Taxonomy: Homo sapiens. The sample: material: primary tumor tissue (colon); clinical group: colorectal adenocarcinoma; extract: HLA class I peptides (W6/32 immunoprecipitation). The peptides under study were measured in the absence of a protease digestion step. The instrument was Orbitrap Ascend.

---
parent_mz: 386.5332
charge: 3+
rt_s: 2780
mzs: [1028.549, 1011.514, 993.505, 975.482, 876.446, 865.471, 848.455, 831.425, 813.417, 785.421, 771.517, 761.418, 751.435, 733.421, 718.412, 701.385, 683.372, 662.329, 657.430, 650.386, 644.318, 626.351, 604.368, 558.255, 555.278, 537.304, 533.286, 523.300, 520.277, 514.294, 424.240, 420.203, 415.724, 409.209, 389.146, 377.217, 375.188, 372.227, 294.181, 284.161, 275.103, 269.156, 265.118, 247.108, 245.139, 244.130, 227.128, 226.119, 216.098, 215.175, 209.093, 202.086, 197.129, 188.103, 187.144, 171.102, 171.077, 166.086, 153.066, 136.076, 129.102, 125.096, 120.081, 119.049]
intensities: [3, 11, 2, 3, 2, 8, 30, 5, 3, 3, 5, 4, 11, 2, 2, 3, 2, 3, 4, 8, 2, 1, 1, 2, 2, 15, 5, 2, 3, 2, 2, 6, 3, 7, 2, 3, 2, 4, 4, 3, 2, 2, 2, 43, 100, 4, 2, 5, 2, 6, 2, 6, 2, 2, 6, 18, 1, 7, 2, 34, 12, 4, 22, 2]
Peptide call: EYNTIKDKF (secure)
Chemical formula: C53H80N12O17; Monoisotopic mass: 1156.5764 Da; Precursor mass error: +1.1 ppm; Intensity explained: 39%; From protein: Protein mono-ADP-ribosyltransferase PARP15 (PARP15, Q460N3); Residues: 505-513; Observed mass: 1156.578 Da
Fragment ions: 120.081 [immonium F], 136.076 [immonium Y], 166.086 [y1], 265.118 [a2], 269.156 [y4(2+)], 275.103 [b2-H2O], 294.181 [y2], 372.227 [KDK internal], 389.146 [b3-H2O], 409.209 [y3], 424.240 [y7-H2O(2+)], 520.277 [y4-NH3], 537.304 [y4], 650.386 [y5], 733.421 [y6-H2O], 751.435 [y6], 848.455 [y7-NH3], 865.471 [y7], 975.482 [b8-NH3], 1011.514 [y8-NH3], 1028.549 [y8]